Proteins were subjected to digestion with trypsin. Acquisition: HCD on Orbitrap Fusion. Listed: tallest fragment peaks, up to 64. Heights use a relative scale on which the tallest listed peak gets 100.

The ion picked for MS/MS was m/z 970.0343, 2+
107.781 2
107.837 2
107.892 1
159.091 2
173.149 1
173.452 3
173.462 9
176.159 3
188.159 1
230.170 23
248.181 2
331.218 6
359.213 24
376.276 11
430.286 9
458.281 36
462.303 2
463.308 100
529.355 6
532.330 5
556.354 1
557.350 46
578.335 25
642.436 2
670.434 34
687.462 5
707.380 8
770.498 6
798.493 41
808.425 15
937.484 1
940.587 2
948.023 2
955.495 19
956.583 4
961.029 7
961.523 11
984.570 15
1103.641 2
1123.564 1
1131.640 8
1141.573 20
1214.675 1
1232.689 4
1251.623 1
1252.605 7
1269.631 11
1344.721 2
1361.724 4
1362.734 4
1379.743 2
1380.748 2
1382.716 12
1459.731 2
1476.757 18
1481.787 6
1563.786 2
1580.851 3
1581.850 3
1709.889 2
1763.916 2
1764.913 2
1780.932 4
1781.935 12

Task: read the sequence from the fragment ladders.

Converting the precursor at m/z 970.0343 (2+) to neutral mass gives 1938.054 Da.

Here is the y series, read from the C-terminus and starting from water plus a proton (19.018):
y1 376.276: +357.258 = K(+229.16)
y2 463.308: +87.032 = S
y3 578.335: +115.027 = perhaps D
y4 707.380: +129.045 = E
y5 808.425: +101.045 = T
y6 955.495: +147.070 = F
y7 1141.573: +186.078 = W
y8 1269.631: +128.058 = Q
y9 1382.716: +113.085 = L/I
y10 1481.787: +99.071 = V
y11 1580.851: +99.064 = V
Delta (MH+ - last y): 358.21 = E with the terminal +229.16

Series: b; read from: N-terminus; start: a proton (1.007):
b1 359.213: +358.206 = E with the terminal +229.16
b2 458.281: +99.068 = V
b3 557.350: +99.069 = V
b4 670.434: +113.084 = L/I
b5 798.493: +128.059 = Q
b6 984.570: +186.077 = W
b7 1131.640: +147.070 = F
b8 1232.689: +101.049 = T
b9 1361.724: +129.035 = E
b10 1476.757: +115.033 = perhaps D
b11 1563.786: +87.029 = S
Last b ion to whole peptide (MH+, less water): 357.26 = K(+229.16)

The steps fix [+229.1629]-EVVLQWFTE(115.033 Da)SK[+229.1629], where a mass stands for residues that they leave open. I and L are not distinguished.

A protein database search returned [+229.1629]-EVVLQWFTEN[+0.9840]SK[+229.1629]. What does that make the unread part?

N[+0.9840] weighs 115.027, for the gap of 115.033.
Peptide mass: 1938.050 Da (calculated).

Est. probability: 0.99
Assigned peaks: 159.09 W immonium; 230.17 whole tag; 331.22 a1; 359.21 b1; 376.28 y1; 430.29 a2; 458.28 b2; 463.31 y2; 529.36 a3; 557.35 b3; 578.34 y3; 642.44 a4; 670.43 b4; 707.38 y4; 770.50 a5; 798.49 b5; 808.43 y5; 937.48 y6-H2O; 955.50 y6; 956.58 a6; 961.03 prec-H2O(2+); 961.52 prec-NH3(2+); 984.57 b6; 1103.64 a7; 1123.56 y7-H2O; 1131.64 b7; 1141.57 y7; 1214.68 b8-H2O; 1232.69 b8; 1251.62 y8-H2O; 1252.61 y8-NH3; 1269.63 y8; 1361.72 b9; 1362.73 b9 13C; 1382.72 y9; 1459.73 b10-NH3; 1476.76 b10; 1481.79 y10; 1563.79 b11; 1580.85 y11; 1581.85 y11 13C